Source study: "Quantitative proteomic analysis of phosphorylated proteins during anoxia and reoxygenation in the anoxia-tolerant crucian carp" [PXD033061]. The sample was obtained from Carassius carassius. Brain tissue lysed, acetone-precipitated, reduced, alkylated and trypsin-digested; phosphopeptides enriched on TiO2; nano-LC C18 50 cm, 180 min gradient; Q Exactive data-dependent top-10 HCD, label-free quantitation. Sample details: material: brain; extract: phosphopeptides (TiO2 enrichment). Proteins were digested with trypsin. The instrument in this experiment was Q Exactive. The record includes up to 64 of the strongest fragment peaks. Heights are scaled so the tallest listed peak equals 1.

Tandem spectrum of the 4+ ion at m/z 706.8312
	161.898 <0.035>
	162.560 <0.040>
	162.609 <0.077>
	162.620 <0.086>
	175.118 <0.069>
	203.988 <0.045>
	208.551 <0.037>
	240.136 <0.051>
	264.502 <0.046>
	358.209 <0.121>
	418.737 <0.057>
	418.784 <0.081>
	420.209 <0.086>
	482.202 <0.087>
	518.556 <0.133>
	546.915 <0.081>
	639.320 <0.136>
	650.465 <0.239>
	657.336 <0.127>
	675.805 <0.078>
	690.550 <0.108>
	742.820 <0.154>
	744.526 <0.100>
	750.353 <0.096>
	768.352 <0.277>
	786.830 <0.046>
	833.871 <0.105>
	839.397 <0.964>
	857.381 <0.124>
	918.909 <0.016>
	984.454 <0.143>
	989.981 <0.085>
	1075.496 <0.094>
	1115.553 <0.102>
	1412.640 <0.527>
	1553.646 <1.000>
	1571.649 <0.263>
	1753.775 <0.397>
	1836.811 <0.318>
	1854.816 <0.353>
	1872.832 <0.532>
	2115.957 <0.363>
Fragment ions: 358.209 = y3, 420.209 = y8(2+), 639.320 = y6, 742.820 = b12(2+), 750.353 = y7-H2O, 768.352 = y7, 833.871 = b14-H2O(2+), 839.397 = y8, 857.381 = b7, 984.454 = y18(2+), 1553.646 = b13-H2O, 1571.649 = b13, 1753.775 = b15-H2O, 1854.816 = b16-H2O, 1872.832 = b16
ID: YRPSSEHHNDNFSLSTIAEGSHPNK, probable, 90%
Modifications: none
Elemental formula: C120H178N38O42
Monoisotopic mass: 2823.2961 Da
Precursor mass error: -0.1 ppm
Cleavages seen: 8 of 24
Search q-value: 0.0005
From protein: Chondroitin sulfate proteoglycan 5-like isoform X5 (LOC113115884, A0A6P6R360)
Protein positions: 424-448
Order not shown by the fragments: Y1-H7, H8-F12, L14-T16, G20-H22, P23-K25